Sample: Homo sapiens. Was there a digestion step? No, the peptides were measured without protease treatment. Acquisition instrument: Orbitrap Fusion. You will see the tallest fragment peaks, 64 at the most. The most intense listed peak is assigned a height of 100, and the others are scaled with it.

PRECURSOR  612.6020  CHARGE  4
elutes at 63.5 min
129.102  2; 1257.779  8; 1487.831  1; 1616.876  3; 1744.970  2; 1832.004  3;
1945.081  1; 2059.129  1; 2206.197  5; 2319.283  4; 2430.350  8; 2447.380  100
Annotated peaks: y10 at 1257.779, y12 at 1487.831, y13 at 1616.876, y14 at 1744.970, y15 at 1832.004, y16 at 1945.081, y17 at 2059.129, y18 at 2206.197, y19 at 2319.283, prec at 2447.380
Rank 1: KLFNLSKEDDVRQYVVRKPL
Assignment confidence: 0.90
Runners-up: nothing close
PTMs: none
Chemical formula: C111H183N31O31
Calculated monoisotopic mass: 2446.3696 Da
Intensity explained: 93%
Species: Homo sapiens
Precursor neutral mass: 2446.379 Da
Order taken from the database: V11-L20